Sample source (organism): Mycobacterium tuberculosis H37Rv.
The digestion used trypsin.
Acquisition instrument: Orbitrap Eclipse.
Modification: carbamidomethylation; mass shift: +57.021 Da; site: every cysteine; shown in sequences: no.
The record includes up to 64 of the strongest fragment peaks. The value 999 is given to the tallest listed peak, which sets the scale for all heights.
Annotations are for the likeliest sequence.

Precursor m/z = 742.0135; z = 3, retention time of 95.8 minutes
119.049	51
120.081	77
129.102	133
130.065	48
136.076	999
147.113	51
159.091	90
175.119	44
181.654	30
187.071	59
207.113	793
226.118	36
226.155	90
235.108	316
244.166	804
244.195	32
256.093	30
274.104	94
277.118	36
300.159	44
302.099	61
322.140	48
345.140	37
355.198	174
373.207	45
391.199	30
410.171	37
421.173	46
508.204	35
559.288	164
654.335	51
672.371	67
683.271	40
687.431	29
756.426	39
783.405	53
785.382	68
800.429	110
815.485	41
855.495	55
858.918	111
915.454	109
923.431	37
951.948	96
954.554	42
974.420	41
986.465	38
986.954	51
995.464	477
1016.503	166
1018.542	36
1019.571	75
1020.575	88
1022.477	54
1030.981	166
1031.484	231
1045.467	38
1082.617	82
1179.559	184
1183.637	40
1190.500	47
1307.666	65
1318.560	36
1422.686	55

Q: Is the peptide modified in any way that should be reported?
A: Modifications to report: none.

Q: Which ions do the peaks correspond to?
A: imm. F = 120.081, y1-H2O = 129.102, imm. Y = 136.076, y1 = 147.113, imm. W = 159.091, a2 = 207.113, y2-H2O = 226.155, b2 = 235.108, y2 = 244.166, SGE-H2O internal = 256.093, SGE internal = 274.104, EF internal = 277.118, b3 = 322.140, TDQ internal = 345.140, y3-H2O = 355.198, y3 = 373.207, FDK internal = 391.199, FFD internal = 410.171, SGEF internal = 421.173, b5 = 508.204, y4 = 559.288, y10^2 = 654.335, y5 = 672.371, y6-NH3 = 783.405, y12^2 = 785.382, y6 = 800.429, y13^2 = 858.918, y7 = 915.454, y14^2 = 923.431, y15^2 = 951.948, y16-H2O^2 = 986.465, y16-NH3^2 = 986.954, y16^2 = 995.464, y8 = 1016.503, y17-NH3^2 = 1022.477, y17^2 = 1030.981, y17^2 M+1 = 1031.484, b9 = 1045.467, y9 = 1179.559, y10 = 1307.666, y11 = 1422.686

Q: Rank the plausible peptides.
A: YASGEFFDKYTDQIWEPK (very high, 99%)
Further peaks fit a co-eluting peptide: DADVGAVVELLPER, charge 2, m/z 741.90; its peaks: y1 = 175.119, b2 = 187.071, b3 = 302.099, y6 = 756.426, y7 = 855.495, y10 = 1082.617